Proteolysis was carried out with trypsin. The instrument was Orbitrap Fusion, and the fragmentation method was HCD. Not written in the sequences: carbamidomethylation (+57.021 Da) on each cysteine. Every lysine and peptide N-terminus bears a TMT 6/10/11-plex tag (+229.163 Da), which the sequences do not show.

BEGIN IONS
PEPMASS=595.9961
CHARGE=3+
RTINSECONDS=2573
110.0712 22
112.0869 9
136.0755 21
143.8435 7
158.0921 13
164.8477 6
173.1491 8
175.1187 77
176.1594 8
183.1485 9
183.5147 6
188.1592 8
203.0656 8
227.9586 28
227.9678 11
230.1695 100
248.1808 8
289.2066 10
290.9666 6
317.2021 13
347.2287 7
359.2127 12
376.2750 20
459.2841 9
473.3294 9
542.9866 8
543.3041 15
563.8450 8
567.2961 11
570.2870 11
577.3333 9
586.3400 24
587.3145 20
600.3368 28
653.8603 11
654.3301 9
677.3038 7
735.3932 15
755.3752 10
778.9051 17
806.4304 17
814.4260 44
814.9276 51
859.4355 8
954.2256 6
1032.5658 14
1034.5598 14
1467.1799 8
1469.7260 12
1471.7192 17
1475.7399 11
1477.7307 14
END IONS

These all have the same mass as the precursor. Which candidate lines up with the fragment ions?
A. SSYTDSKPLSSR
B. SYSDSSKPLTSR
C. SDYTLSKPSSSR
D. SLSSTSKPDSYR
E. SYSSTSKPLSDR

It's E: SYSSTSKPLSDR.

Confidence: 0.99
Annotated peaks: immonium R-NH3 112.0869, immonium Y 136.0755, y1-NH3 158.0921, y1 175.1187, tag ion 230.1695, a1 289.2066, b1 317.2021, b3 567.2961, y5-NH3 570.2870, y5 587.3145, b7++ 600.3368, y10++ 653.8603, b4 654.3301, y11++ 735.3932, b5 755.3752, b11++ 806.4304